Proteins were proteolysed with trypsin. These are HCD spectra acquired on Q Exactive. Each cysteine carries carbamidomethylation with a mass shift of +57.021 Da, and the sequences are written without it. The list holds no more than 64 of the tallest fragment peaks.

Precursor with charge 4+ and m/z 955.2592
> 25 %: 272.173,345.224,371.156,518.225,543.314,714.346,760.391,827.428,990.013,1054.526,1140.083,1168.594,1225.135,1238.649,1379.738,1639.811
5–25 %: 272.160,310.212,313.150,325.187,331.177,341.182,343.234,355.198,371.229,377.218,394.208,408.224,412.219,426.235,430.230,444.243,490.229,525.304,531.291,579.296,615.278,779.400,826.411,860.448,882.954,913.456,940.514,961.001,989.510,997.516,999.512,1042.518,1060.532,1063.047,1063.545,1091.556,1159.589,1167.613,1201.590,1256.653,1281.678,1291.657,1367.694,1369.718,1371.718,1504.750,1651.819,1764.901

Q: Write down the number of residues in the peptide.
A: The peptide is 38 residues long.

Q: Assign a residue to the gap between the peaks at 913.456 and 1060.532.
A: Difference 147.076, in line with phenylalanine (F) (residue mass 147.068).

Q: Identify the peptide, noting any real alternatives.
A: LSAVTAPSGEFPVILGPGFGGVIFHEAIGHSLEADGIR (99%)

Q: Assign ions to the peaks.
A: 1168.594 = y23++; 1140.083 = y22++; 345.224 = y3; 1225.135 = y24++; 518.225 = internal PSGEF; 1054.526 = y10; 1379.738 = y27++; 371.156 = internal PSGE; 990.013 = y19++ 13C; 760.391 = y22+++; 1238.649 = y12; 543.314 = b6; 989.510 = y19++; 1060.532 = b11; 1281.678 = y25++; 310.212 = internal PVI; 1256.653 = b13; 525.304 = b6-H2O; 1651.819 = y15; 1504.750 = y14; 343.234 = a4; 860.448 = y8; 1367.694 = y13; 1091.556 = y21++; 1063.545 = y20++ 13C; 997.516 = y9; 272.160 = b3; 1167.613 = y11; 531.291 = y5; 779.400 = y23+++; 1042.518 = b11-H2O; 371.229 = b4; 882.954 = y16++; 313.150 = internal APSG; 1159.589 = y23-H2O++; 913.456 = b10; 325.187 = internal LGPG; 961.001 = y18++; 615.278 = internal PSGEFP; 1764.901 = y16; 1063.047 = y20++; 826.411 = y15++

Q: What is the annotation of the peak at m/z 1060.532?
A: The peak at m/z 1060.532 comes from b11, that is, the first 11 residues (LSAVTAPSGEF), charge 1+.